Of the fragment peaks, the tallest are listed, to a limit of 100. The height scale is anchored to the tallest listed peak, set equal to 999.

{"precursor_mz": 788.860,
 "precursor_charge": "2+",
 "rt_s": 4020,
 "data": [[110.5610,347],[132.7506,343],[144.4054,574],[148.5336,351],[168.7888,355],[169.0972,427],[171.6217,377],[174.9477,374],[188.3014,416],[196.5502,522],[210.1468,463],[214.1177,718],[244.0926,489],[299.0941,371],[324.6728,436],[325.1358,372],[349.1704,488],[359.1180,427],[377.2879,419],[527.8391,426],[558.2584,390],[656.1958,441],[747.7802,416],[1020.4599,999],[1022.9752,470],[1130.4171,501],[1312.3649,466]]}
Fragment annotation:
  214.1177 b2
  349.1704 y3
  1020.4599 y8
Matches:
1) VNEDVNEEWISDK 90%
Mods: none | Explained intensity: 18% | Bonds covered: 3 of 12 | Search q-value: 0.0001 | Protein: NADH-ubiquinone oxidoreductase 75 kDa subunit, mitochondrial (NDUFS1, A0A671UI22) | Residues: 299-311 | Neutral mass: 1575.705 Da

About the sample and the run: Organism of origin: Sparus aurata. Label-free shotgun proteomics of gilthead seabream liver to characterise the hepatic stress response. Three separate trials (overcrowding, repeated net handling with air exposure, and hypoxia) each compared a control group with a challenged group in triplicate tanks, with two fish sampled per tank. Sample details: material: liver; trial: hypoxia; time: 48 h. Digestion of the proteins employed trypsin. Instrument for these spectra: Q Exactive.